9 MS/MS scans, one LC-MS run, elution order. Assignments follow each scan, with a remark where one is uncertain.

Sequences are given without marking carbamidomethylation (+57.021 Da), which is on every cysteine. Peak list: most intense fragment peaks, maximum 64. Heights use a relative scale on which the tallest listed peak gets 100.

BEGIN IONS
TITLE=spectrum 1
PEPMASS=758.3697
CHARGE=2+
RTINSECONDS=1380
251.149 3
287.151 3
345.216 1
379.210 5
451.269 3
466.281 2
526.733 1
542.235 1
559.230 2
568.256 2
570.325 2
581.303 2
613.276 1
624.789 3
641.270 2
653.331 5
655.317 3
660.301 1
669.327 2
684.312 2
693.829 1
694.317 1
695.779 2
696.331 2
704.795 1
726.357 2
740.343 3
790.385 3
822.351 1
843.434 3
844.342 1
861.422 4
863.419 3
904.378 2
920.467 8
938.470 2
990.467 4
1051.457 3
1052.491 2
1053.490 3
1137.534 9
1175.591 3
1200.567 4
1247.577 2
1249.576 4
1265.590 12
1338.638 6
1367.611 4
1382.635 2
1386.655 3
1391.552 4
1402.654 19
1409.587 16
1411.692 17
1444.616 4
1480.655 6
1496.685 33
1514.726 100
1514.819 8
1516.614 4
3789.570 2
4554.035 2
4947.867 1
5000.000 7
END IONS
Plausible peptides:
  LHQFEAHSDYIR [50%]
  IHQFEAHSDYIR [50%]
Fragment annotation, assuming the first: b2+ = 251.149; b3+ = 379.210; y3+ = 451.269; HQFE internal = 542.235; y10-NH3++ = 624.789; y5+ = 653.331; b5+ = 655.317; b6+ = 726.357; y6+ = 790.385; y7+ = 861.422; b7+ = 863.419; y8+ = 990.467; y9+ = 1137.534; y10-H2O+ = 1247.577; y10+ = 1265.590; y11+ = 1402.654

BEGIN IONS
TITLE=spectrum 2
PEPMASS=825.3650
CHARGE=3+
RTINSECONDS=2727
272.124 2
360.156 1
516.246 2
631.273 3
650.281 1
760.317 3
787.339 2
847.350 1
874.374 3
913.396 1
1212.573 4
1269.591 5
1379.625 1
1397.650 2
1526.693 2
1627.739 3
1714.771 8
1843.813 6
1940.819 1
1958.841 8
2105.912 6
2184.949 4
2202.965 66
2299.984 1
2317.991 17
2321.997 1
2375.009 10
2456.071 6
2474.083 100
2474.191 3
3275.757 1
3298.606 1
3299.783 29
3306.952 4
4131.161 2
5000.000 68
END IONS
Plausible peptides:
  VGDPFDESTEQGPQISHEQMDK [98%]
Formula: C103H156N28O41S
Calculated mass: 2473.0703 Da
Backbone bonds with an ion: 15 of 21
Fragment annotation: b3+ = 272.124; DPF internal = 360.156; b5+ = 516.246; b6+ = 631.273; y5+ = 650.281; b7+ = 760.317; y6+ = 787.339; b8+ = 847.350; y7+ = 874.374; y10+ = 1212.573; y11+ = 1269.591; y12+ = 1397.650; y13+ = 1526.693; y14+ = 1627.739; y15+ = 1714.771; y16+ = 1843.813; y17-H2O+ = 1940.819; y17+ = 1958.841; y18+ = 2105.912; y19-H2O+ = 2184.949; y19+ = 2202.965; y20-H2O+ = 2299.984; y20+ = 2317.991; y21+ = 2375.009; precursor+ = 2474.083

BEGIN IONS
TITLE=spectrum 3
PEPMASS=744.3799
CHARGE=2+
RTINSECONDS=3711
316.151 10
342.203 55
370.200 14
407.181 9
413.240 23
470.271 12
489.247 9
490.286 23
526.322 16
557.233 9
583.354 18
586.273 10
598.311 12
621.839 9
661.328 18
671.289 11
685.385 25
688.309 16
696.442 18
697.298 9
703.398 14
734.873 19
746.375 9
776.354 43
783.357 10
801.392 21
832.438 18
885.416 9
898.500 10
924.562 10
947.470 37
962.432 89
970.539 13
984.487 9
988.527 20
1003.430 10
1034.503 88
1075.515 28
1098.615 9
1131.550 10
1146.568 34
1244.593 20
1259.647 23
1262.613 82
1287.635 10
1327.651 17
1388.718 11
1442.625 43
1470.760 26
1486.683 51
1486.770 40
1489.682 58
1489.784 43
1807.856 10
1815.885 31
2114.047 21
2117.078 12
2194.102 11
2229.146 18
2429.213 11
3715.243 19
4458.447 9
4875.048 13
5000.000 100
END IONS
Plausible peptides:
  VELAIWDTAGQER [99%]
Formula: C65H102N18O22
Calculated mass: 1486.7416 Da
Backbone bonds with an ion: 7 of 12
Fragment annotation: b3+ = 342.203; b4+ = 413.240; y4+ = 489.247; b5+ = 526.322; y6+ = 661.328; y7+ = 776.354; y8+ = 962.432; y9+ = 1075.515; y10+ = 1146.568; y11+ = 1259.647

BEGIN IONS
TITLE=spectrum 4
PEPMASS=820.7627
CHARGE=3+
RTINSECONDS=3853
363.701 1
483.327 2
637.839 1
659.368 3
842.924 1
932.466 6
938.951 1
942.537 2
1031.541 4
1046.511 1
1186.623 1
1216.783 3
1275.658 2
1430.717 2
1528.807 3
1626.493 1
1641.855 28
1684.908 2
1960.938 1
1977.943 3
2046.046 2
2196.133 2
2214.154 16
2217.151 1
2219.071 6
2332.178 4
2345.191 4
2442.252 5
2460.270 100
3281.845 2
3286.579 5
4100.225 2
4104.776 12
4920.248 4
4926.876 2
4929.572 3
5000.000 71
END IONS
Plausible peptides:
  KLQITCVVEDDKVGTDLLEER [90%]
Formula: C104H178N28O38S
Calculated mass: 2459.2578 Da
Backbone bonds with an ion: 9 of 20
Fragment annotation: b6-H2O++ = 363.701; b4+ = 483.327; y11++ = 637.839; y5+ = 659.368; y8+ = 932.466; y16++ = 938.951; b8+ = 942.537; y9+ = 1031.541; b10+ = 1186.623; b13+ = 1528.807; y17-NH3+ = 1960.938; y17+ = 1977.943; y19+ = 2219.071; y20+ = 2332.178; precursor+ = 2460.270

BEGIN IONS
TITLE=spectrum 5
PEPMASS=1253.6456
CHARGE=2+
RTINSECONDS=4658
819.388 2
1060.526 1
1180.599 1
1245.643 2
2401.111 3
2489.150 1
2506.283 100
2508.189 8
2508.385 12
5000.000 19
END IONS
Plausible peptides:
  KTMTLEDQIISANPVLEAYGNAK [60%]
Fragment annotation: b7+ = 819.388; b9+ = 1060.526; b22++ = 1180.599; precursor+ = 2506.283

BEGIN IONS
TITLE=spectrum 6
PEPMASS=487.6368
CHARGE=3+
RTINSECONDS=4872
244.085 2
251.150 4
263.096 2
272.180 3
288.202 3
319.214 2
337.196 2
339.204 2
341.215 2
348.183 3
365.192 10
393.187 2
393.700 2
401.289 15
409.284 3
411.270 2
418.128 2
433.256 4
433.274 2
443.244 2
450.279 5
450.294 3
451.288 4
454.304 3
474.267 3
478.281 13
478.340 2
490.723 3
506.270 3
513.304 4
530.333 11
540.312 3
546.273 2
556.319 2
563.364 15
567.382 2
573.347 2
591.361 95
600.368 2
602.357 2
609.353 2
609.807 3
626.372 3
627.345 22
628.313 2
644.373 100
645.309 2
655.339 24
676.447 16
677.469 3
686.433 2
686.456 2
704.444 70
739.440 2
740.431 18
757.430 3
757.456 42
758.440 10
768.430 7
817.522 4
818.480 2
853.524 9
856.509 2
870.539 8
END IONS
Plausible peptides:
  IHGGLLLLNELLR [99%]
Formula: C67H117N19O17
Calculated mass: 1459.8875 Da
Backbone bonds with an ion: 9 of 12
Fragment annotation: b2+ = 251.150; y2+ = 288.202; a4+ = 337.196; b4+ = 365.192; y3+ = 401.289; a5+ = 450.279; LLLN internal = 454.304; b5+ = 478.281; y4-NH3+ = 513.304; y4+ = 530.333; a6+ = 563.364; b6-H2O+ = 573.347; b6+ = 591.361; y5-NH3+ = 627.345; y5+ = 644.373; a7+ = 676.447; b7-H2O+ = 686.433; b7+ = 704.444; y6-H2O+ = 739.440; y6-NH3+ = 740.431; y6+ = 757.456; b8+ = 817.522; y7+ = 870.539

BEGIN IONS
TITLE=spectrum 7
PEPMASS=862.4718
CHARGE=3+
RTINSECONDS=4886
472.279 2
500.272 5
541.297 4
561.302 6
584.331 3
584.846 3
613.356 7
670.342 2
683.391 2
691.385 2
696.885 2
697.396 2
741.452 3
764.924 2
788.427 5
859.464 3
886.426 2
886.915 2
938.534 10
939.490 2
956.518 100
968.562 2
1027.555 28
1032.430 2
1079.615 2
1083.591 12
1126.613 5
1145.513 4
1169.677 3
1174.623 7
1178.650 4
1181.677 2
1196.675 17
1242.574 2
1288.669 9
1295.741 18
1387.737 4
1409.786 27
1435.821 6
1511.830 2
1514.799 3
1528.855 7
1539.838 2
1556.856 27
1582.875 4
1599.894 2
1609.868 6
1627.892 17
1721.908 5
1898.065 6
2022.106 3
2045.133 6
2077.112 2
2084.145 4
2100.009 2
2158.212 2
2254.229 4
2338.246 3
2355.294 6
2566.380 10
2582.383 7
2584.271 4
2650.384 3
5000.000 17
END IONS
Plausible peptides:
  VETGILKPNMIVNFAP(ox)GNLTGEVR [65%]
Fragment annotation: a5+ = 472.279; b5+ = 500.272; y5+ = 561.302; b6+ = 613.356; b13-NH3++ = 696.885; b7+ = 741.452; y7+ = 788.427; b10+ = 1083.591; b11+ = 1196.675; b12+ = 1295.741; b13+ = 1409.786; a14+ = 1528.855; b14-NH3+ = 1539.838; b14+ = 1556.856; a15+ = 1599.894; b15-H2O+ = 1609.868; b15+ = 1627.892
Probable second peptide in the scan: INEAIFPGLQGGPHNNAIGAIAVALK [z=3] - b5+ = 541.297; y20+ = 1898.065; y21+ = 2045.133; y22+ = 2158.212

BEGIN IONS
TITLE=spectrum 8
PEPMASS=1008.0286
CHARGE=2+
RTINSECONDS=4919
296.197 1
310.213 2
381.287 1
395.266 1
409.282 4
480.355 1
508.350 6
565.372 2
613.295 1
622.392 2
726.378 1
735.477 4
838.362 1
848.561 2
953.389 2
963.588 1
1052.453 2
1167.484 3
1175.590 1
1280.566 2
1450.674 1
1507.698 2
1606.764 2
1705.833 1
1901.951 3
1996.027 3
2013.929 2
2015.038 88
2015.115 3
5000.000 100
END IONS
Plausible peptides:
  LPVVVGGLLDVDCSEDSIK [99%]
Formula: C87H147N21O31S
Calculated mass: 2014.0293 Da
Backbone bonds with an ion: 11 of 18
Fragment annotation: b3+ = 310.213; a4+ = 381.287; b4+ = 409.282; a5+ = 480.355; b5+ = 508.350; b6+ = 565.372; b7+ = 622.392; b8+ = 735.477; y7+ = 838.362; b9+ = 848.561; y8+ = 953.389; b10+ = 963.588; y9+ = 1052.453; y10+ = 1167.484; y11+ = 1280.566; y13+ = 1450.674; y14+ = 1507.698; y15+ = 1606.764; y16+ = 1705.833; y18+ = 1901.951; precursor+ = 2015.038

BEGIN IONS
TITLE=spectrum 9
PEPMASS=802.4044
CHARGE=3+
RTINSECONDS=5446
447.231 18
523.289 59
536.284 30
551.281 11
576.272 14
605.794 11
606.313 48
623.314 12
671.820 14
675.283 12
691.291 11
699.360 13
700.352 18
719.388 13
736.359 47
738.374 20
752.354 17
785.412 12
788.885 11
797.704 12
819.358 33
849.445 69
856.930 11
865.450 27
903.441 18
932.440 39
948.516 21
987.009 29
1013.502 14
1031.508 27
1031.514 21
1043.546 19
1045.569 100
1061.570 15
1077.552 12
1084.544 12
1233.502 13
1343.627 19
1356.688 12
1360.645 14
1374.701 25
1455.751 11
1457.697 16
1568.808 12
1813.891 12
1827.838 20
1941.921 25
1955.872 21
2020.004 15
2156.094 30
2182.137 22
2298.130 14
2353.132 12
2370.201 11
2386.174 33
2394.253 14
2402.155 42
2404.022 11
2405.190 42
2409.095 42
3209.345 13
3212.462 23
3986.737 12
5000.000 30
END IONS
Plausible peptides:
  TMTLEDQIVQSNPVLEAFGNAK [99%]
Formula: C104H169N27O36S
Calculated mass: 2404.1944 Da
Backbone bonds with an ion: 11 of 21
Fragment annotation: b4+ = 447.231; y10++ = 523.289; y5+ = 536.284; b5+ = 576.272; b6+ = 691.291; y7+ = 736.359; y15-NH3++ = 785.412; b7+ = 819.358; y8+ = 849.445; b8+ = 932.440; y9+ = 948.516; b9-H2O+ = 1013.502; b9+ = 1031.508; y10+ = 1045.569; b12-NH3+ = 1343.627; y13-H2O+ = 1356.688; b12+ = 1360.645; y13+ = 1374.701; y14-H2O+ = 1455.751; b13+ = 1457.697; y20-NH3+ = 2156.094; precursor+ = 2405.190

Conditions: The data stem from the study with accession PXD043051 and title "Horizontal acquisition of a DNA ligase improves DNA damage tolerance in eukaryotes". Biological source: Adineta vaga. Conditions of this sample: material: whole animal soluble protein extract. The peptides come from proteins digested with trypsin. Spectrometer: timsTOF Pro.